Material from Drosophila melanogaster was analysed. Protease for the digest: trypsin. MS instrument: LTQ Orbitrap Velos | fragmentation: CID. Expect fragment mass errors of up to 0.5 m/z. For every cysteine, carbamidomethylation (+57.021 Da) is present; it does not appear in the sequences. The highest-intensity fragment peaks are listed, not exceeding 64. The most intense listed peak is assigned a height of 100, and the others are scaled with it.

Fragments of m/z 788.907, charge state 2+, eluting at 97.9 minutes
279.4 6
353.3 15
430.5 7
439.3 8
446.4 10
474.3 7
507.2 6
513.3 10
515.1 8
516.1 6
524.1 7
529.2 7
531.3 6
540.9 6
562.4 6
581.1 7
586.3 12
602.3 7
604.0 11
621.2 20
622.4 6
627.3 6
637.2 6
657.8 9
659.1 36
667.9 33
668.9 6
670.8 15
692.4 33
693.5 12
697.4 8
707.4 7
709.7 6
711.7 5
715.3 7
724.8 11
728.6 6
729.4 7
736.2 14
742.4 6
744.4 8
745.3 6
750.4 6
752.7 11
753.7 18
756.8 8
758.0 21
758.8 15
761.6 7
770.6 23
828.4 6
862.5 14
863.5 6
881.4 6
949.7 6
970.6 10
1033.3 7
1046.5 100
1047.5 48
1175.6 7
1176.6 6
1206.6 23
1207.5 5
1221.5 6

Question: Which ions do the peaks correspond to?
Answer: y4+ = 474.3; y6+ +AF = 692.4; y8+ +GL = 862.5; y10+ +PS = 1046.5; y11+ +C = 1206.6; y11++ = 604.0; y12++ +Q = 667.9; b4+ = 531.3; b6+ +PS = 715.3; y12-H2O++ = 659.1; b3-H2O+ = 353.3; b4-H2O+ = 513.3; b6-H2O+ = 697.4; a7+ = 744.4; y6+ M+1 = 693.5; y8+ M+1 = 863.5; y10+ M+1 = 1047.5; y11+ M+1 = 1207.5

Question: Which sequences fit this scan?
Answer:
1) EIQCPSGLAFDVIK (secure)

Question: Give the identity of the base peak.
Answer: m/z 1046.5 is identified as y10+, representing the last 10 residues (PSGLAFDVIK), charge 1+.

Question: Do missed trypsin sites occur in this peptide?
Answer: No missed cleavages.

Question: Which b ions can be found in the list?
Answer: b4 and b6.